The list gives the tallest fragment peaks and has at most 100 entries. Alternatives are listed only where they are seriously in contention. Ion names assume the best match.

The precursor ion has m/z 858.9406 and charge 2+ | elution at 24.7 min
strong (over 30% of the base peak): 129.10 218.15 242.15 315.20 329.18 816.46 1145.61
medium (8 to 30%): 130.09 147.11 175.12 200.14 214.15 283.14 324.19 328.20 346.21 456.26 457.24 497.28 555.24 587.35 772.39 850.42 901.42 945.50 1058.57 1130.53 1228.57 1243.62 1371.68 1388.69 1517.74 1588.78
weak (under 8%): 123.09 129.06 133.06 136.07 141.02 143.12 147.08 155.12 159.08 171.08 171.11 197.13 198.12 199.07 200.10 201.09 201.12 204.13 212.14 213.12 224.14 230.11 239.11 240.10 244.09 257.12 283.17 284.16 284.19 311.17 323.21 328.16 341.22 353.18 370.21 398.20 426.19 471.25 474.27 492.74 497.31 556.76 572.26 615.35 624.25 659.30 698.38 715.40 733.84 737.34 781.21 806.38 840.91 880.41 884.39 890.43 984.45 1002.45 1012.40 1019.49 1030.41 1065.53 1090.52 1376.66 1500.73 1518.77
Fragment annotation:
y1-H2O	129.10
y1-NH3	130.09
y1	147.11
int. QA	200.10
b2	200.14
int. AE	201.09
y2-NH3	201.12
int. QL-CO	214.15
y2	218.15
int. TQ	230.11
int. QL	242.15
int. EN	244.09
int. QQ	257.12
b3-H2O	311.17
int. QQA	328.16
y3-H2O	328.20
b3	329.18
y3	346.21
int. QLQ	370.21
b4-NH3	426.19
y4-H2O	456.26
y4-NH3	457.24
int. TQLQ	471.25
y4	474.27
b9-H2O++	492.74
b5-NH3	555.24
b10-H2O++	556.76
b5	572.26
y5	587.35
b6	659.30
y6-NH3	698.38
y6	715.40
b7	772.39
y7	816.46
p-NH3++	850.42
b8-NH3	884.39
b8	901.42
y8	945.50
b9-H2O	984.45
y9	1058.57
b10	1130.53
y10	1145.61
b11	1243.62
b12	1371.68
y12	1388.69
y13-NH3	1500.73
y13	1517.74
y14	1588.78
Rank 1: KAENESLETQLQQAK - 0.99
Mods: none
Calculated mass: 1715.8690 Da
Intensity explained: 71%
Bond coverage: 13 of 14
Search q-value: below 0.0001
Neutral mass: 1715.867 Da

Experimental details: The sample material stems from Phaeodactylum tricornutum. The sample: material: cells. Proteolytic enzyme: trypsin. Data were collected on Q Exactive Plus.